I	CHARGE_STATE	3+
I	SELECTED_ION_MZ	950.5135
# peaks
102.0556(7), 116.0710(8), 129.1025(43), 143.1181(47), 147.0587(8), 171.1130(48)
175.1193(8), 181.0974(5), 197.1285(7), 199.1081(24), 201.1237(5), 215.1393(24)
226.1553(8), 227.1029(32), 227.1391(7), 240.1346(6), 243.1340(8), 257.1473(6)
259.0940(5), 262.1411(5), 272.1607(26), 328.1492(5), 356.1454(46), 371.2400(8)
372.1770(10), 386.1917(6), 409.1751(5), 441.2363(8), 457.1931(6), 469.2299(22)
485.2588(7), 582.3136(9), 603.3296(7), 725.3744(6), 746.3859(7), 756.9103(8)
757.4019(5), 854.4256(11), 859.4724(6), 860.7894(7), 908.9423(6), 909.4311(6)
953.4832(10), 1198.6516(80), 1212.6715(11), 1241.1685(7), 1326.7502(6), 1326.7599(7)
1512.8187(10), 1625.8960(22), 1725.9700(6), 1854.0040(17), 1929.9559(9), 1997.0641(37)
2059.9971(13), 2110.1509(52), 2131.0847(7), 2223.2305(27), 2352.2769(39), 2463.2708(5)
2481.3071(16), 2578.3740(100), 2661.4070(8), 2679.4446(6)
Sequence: GLTPEEILE[+14.0157]EVLGEKPEILE[+14.0157]TMPVR
Reliability: favoured
Close rivals: GLTPEEILEE[+14.0157]VLGEKPEILE[+14.0157]TMPVR (outside chance)
The site of the modification is ambiguous.
Organism: Bacillus subtilis
Peak assignments, taking the likeliest candidate: Imm-E (102.0556); a2 (143.1181); b2 (171.1130); y1 (175.1193); internal TP-18 (181.0974); internal PV (197.1285); internal TP (199.1081); internal LT (215.1393); internal KP (226.1553); internal PE (227.1029); y4-17(2+) (243.1340); internal EE (259.0940); b3 (272.1607); internal TPE (328.1492); internal PEE (356.1454); y3 (371.2400); internal EEI (372.1770); internal LE[+14.0157]E (386.1917); internal LTPE (441.2363); internal TPEE (457.1931); internal PEEI (469.2299); y4-17 (485.2588); internal PEEIL (582.3136); y5 (603.3296); internal PEEILE[+14.0157] (725.3744); y6 (746.3859); y13(2+) (756.9103); y7 (859.4724); y10 (1198.6516); y21(2+) (1241.1685); y11 (1326.7502); y13 (1512.8187); y14 (1625.8960); y16 (1854.0040); y17 (1997.0641); y18 (2110.1509); y19 (2223.2305); y20 (2352.2769); y21 (2481.3071); y22 (2578.3740); y23-18 (2661.4070)

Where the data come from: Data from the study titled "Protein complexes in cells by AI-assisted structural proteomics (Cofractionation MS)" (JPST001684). Origin (species): Bacillus subtilis subsp. subtilis str. 168. Recorded for this sample: strain: 168. The peptides result from digestion with trypsin. For these measurements the instrument was Q Exactive.